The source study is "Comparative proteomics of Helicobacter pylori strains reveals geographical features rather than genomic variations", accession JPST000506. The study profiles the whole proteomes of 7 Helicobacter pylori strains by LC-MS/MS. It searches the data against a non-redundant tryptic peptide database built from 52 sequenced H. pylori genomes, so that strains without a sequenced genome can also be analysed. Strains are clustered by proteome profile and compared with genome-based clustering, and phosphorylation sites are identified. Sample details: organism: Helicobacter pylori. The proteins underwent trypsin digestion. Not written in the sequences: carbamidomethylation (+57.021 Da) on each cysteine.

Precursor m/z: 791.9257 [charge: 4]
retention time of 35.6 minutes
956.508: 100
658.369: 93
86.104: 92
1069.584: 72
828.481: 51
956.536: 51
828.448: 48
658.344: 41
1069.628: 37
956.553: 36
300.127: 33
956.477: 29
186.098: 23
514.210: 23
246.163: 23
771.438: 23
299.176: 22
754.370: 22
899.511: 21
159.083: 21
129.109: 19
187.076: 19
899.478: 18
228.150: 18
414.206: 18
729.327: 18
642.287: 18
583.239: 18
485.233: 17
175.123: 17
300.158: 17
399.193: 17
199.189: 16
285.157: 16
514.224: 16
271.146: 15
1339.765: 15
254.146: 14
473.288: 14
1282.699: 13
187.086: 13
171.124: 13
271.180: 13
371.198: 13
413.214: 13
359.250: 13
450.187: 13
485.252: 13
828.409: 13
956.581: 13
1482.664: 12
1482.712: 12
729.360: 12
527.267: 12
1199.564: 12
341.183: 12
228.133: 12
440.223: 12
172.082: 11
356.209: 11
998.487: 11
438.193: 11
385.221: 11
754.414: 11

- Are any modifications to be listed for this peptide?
  No.

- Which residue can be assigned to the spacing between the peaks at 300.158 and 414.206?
  A gap of 114.048 fits asparagine (N), residue mass 114.043.

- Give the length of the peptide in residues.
  Peptide length = 32 residues.

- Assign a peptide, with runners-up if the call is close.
  DALNASSLKPSDVDSVILGNVLGAGLGQNIAR
Confidence in the match: 0.99

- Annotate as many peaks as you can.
  175.123 [y_1], 246.163 [y_2], 359.250 [y_3], 473.288 [y_4], 658.369 [y_6], 771.438 [y_7], 828.481 [y_8], 899.511 [y_9], 956.536 [y_10], 1069.628 [y_11], 1282.699 [y_13], 1339.765 [y_14], 187.076 [b_2], 300.158 [b_3], 414.206 [b_4], 485.233 [b_5], 1199.564 [b_12], 228.150 [y_2-18], 754.414 [y_7-17], 642.287 [b_7-17], 754.370 [b_8-18], 1482.712 [b_15-18], 159.083 [a_2], 228.133 [int(GLG)], 271.146 [int(GNV)], 285.157 [int(LGN)], 299.176 [int(ALN)], 300.127 [int(PSD)], 399.193 [int(PSDV)], 413.214 [int(LGQN)], 514.224 [int(PSDVD)]

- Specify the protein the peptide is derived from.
  Acetyl-CoA C-acetyltransferase (EC547_00050, A0AB37V1Y6, Helicobacter pylori), residues 36 to 67 (not unique: other genes encoding it, 10).

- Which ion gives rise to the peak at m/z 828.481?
  m/z 828.481 is assigned as y_8, that is, the last 8 residues (GLGQNIAR), charge 1+.

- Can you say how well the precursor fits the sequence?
  The calculated value is m/z 791.9282, and the resulting error is -3.2 ppm.